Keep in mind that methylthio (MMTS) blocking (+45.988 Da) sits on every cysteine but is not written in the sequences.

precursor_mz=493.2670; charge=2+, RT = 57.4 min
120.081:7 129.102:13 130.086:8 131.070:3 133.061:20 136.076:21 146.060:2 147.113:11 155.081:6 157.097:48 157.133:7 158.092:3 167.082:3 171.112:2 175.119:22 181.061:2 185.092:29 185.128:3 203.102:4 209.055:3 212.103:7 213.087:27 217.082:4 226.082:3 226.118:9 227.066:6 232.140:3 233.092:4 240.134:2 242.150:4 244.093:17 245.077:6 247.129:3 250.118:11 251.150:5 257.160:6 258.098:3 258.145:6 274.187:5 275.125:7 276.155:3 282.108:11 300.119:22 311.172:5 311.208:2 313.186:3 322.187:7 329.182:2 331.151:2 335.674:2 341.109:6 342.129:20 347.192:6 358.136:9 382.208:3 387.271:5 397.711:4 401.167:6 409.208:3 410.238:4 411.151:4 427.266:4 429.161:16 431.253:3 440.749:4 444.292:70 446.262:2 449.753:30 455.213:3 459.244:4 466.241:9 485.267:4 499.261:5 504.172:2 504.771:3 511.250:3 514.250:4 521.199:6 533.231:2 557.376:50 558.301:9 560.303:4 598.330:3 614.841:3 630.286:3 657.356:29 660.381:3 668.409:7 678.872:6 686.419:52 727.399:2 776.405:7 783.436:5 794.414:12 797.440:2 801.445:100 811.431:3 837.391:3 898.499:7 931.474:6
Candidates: {"SPDEIGLVR": "very strong, 99%"}
Mods: none | Elemental formula: C42H72N12O15 | Mass error: -4.6 ppm | Share of listed intensity explained: 59% | Bond coverage: 8 of 8 | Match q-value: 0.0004 | Neutral mass: 984.519 Da | Cleavage: one end was not made by the enzyme | Order taken from the database: none
What each peak is: [(157.10, "a2"), (158.09, "y1-NH3"), (167.08, "b2-H2O"), (171.11, "IG internal"), (175.12, "y1"), (185.09, "b2"), (213.09, "PD internal"), (217.08, "DE-CO internal"), (227.07, "DE-H2O internal"), (245.08, "DE internal"), (257.16, "y2-NH3"), (274.19, "y2"), (282.11, "b3-H2O"), (300.12, "b3"), (342.13, "PDE internal"), (387.27, "y3"), (401.17, "a4"), (411.15, "b4-H2O"), (427.27, "y4-NH3"), (429.16, "b4"), (440.75, "y8-H2O(2+)"), (444.29, "y4"), (449.75, "y8(2+)"), (455.21, "PDEI internal"), (557.38, "y5"), (668.41, "y6-H2O"), (686.42, "y6"), (783.44, "y7-H2O"), (801.45, "y7"), (898.50, "y8")]

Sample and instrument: organism=Marchantia polymorpha. Cleavage enzyme: trypsin. Acquisition: HCD on Orbitrap Exploris 480.